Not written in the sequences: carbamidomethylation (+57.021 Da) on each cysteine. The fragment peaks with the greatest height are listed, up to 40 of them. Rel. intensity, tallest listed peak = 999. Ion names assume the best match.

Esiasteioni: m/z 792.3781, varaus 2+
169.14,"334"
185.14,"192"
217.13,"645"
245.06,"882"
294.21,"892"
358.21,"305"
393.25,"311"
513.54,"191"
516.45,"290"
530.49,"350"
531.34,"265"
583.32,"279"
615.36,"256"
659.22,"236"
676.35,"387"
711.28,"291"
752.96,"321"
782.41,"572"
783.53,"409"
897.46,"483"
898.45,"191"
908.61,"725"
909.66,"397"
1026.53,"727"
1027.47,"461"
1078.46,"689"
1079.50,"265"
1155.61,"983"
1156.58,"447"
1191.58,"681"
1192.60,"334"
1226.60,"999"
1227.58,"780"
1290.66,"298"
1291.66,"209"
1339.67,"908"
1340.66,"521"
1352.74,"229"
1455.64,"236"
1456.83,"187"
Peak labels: 583.32 y4 | 711.28 y5 +Q | 782.41 y6 +A | 897.46 y7 +D | 1026.53 y8 +E | 1155.61 y9 +E | 1226.60 y10 +A | 1339.67 y11 +L | 245.06 b2 +IM | 358.21 b3 +L | 217.13 a2 | 898.45 y7 M+1 | 1027.47 y8 M+1 | 1156.58 y9 M+1 | 1227.58 y10 M+1 | 1340.66 y11 M+1
Potential peptides: {"IMLAEEDAQNFFR": 0.99}
Chemical formula: C70H106N18O22S
Monoisotopic mass: 1582.7450 Da
Error: -2.1 ppm
Matched intensity: 52%
Backbone bonds with an ion: 8 of 12

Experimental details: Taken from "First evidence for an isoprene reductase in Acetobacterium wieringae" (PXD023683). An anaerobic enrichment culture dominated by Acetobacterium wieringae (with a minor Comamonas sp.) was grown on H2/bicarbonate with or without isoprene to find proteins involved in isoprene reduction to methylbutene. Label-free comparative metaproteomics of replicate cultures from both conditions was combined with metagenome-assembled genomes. The sample: organism: enrichment culture (Acetobacterium wieringae and Comamonas sp.); material: cells; medium: H2/bicarbonate minimal medium; treatment: isoprene; time: 10 days. Proteins were digested with trypsin. Acquisition details: instrument Orbitrap Fusion Lumos, fragmentation HCD. Fragments were measured at unit resolution, so match them within 0.5 m/z.